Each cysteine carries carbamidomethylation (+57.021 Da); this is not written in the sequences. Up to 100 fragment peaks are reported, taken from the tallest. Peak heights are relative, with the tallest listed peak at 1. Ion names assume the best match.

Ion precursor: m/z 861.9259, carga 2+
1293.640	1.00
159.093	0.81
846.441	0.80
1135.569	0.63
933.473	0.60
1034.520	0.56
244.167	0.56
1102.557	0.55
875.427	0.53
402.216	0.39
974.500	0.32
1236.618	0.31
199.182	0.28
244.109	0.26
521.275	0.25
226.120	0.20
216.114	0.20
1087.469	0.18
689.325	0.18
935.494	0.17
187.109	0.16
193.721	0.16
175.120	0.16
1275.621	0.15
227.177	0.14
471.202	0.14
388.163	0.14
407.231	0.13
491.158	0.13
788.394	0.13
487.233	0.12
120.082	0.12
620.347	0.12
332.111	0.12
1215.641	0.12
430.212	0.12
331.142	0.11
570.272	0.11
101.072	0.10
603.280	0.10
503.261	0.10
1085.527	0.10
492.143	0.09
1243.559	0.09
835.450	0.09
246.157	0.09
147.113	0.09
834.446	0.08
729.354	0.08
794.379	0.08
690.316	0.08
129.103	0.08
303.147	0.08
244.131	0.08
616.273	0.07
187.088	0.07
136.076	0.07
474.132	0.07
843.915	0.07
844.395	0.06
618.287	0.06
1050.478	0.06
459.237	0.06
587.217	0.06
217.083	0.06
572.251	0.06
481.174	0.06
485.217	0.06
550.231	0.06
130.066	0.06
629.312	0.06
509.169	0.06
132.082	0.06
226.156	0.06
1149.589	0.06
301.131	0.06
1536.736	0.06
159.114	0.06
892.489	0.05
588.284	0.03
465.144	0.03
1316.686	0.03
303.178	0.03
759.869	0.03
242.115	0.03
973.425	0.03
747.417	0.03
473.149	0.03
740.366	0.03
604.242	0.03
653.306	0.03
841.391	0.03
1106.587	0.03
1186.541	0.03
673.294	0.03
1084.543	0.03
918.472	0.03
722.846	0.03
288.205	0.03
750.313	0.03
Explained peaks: 147.11 is y1 | 244.17 is y2 | 407.23 is y3 | 521.28 is y4 | 620.35 is y5 | 846.44 is y7 | 933.47 is y8 | 1034.52 is y9 | 1135.57 is y10 | 1236.62 is y11 | 1293.64 is y12 | 740.37 is y13(2+) | 1536.74 is y14 | 187.11 is b2 | 244.13 is b3 | 430.21 is b4 | 487.23 is b5 | 588.28 is b6 | 689.33 is b7 | 129.10 is y1-H2O | 226.16 is y2-H2O | 503.26 is y4-H2O | 1275.62 is y12-H2O | 759.87 is y14-H2O(2+) | 226.12 is b3-H2O | 570.27 is b6-H2O | 159.11 is a2 | 402.22 is a4 | 459.24 is a5 | 216.11 is int. GW-CO | 244.11 is int. GW | 301.13 is int. GWG | 331.14 is int. SGW | 388.16 is int. SGWG | 603.28 is int. PQ[Deamidated]VNY | 136.08 is immonium Y | 159.09 is immonium W
Assignment: VSGWGTTTSPQ[Deamidated]VNYPK
Conf.: 99%
Other possibilities: -
Mods: deamidation on Q11; Chemical formula: C77H115N19O26; Intensity explained: 60%; Cleavages seen: 13 of 15; Species: Homo sapiens

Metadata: Origin (species): Homo sapiens. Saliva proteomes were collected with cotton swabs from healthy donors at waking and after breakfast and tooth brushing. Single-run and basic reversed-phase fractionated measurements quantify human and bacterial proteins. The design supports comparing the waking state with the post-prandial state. Recorded for this sample: material: saliva; clinical group: healthy. For digestion, trypsin was used. Spectra were acquired by HCD fragmentation.